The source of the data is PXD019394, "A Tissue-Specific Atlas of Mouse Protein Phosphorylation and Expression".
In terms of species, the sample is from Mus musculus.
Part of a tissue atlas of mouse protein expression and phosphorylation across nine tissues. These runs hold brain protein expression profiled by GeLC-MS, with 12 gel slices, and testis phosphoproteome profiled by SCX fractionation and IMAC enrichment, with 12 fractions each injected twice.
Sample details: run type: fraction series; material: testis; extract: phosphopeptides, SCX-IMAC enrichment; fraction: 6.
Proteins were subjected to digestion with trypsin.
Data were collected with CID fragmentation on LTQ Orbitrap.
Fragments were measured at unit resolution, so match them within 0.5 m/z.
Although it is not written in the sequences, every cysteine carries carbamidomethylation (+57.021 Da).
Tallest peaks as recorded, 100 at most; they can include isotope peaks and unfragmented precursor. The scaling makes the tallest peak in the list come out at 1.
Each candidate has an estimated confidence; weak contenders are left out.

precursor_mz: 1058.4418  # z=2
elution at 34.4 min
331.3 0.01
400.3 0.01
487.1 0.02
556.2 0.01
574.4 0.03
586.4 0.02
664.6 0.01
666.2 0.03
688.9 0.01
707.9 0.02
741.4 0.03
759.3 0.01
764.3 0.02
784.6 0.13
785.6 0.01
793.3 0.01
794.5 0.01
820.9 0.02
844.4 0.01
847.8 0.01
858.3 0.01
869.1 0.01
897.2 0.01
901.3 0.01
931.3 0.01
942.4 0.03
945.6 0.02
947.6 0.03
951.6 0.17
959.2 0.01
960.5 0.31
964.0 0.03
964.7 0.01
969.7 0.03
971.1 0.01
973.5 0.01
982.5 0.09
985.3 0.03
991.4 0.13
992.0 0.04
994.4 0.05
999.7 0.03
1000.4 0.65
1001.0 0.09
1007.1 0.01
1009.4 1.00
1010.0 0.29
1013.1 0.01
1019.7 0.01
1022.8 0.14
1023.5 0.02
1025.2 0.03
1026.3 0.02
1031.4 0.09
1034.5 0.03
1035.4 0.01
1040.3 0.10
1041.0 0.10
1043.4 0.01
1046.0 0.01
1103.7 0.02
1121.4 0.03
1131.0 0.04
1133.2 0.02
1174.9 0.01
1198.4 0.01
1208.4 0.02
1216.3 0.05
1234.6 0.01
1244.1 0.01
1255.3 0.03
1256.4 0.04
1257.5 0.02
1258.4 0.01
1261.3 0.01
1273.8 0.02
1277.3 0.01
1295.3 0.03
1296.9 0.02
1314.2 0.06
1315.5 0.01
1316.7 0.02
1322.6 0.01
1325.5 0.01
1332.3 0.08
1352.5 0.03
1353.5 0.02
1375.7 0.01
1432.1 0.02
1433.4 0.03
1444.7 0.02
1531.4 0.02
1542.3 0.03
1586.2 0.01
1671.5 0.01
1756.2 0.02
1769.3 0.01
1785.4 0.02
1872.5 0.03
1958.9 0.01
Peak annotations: 784.6 y8, 1034.5 y10, 1121.4 y11, 1208.4 y12, 1352.5 y14, 1872.5 y18, 1332.3 b12, 1542.3 b14, 666.2 b6-H3PO4, 897.2 b9-H3PO4, 1314.2 b12-H2O, 1009.4 prec-H3PO4^2, 785.6 y8 13C, 1035.4 y10 13C, 1353.5 y14 13C
Peptide: SRSS[Phospho]S[Phospho]VGSSSSYPISSAGPR (45%) or SRS[Phospho]S[Phospho]SVGSSSSYPISSAGPR (10%) or SRS[Phospho]SS[Phospho]VGSSSSYPISSAGPR (10%) or SRSSS[Phospho]VGS[Phospho]SSSYPISSAGPR (5%)
Observed mass: 2114.869 Da